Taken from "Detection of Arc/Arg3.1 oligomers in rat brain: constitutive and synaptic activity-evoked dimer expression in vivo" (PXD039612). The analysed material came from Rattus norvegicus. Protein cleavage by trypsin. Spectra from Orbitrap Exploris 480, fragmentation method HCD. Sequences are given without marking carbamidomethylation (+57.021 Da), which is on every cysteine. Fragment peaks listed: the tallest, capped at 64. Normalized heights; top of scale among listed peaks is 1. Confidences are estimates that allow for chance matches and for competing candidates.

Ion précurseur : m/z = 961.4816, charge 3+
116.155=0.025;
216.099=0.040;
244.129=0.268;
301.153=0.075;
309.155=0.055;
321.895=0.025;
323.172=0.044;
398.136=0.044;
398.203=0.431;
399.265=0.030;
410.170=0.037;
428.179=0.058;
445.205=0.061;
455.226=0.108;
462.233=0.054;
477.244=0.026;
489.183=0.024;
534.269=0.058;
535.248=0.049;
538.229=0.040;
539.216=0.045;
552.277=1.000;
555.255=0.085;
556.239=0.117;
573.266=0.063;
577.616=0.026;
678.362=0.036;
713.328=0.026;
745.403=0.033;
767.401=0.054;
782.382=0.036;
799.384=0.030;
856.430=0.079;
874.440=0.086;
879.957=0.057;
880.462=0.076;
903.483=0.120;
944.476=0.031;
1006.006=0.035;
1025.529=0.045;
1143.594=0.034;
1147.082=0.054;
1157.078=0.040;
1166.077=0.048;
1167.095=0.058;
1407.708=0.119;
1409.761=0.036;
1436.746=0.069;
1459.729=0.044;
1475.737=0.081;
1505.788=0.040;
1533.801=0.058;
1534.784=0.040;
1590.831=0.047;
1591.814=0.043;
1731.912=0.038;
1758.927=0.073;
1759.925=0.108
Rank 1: QTSQQPAGPPAQQRPPPQGGPPQPGPGPQ 0.90
Monoisotopic mass: 2881.4220 Da
Protein: Synapsin-1 (Syn1, P09951)
Protein positions: 445-473
Precursor neutral mass: 2881.423 Da
Termini: one end was not made by the enzyme
Peak annotations:
- 216.099: internal SQ
- 244.129: y2+
- 301.153: y3+
- 309.155: internal GGPP
- 323.172: internal PPQ
- 398.203: y4+
- 428.179: b4-NH3+
- 445.205: b4+
- 455.226: y5+
- 477.244: internal PPPQG
- 534.269: internal PPPQGG
- 535.248: y6-NH3+
- 552.277: y6+
- 555.255: b5-H2O+
- 556.239: b5-NH3+
- 573.266: b5+
- 874.440: y9+
- 1147.082: y24-NH3++
- 1157.078: b23-H2O++
- 1166.077: b23++
- 1407.708: y15+
- 1475.737: b14+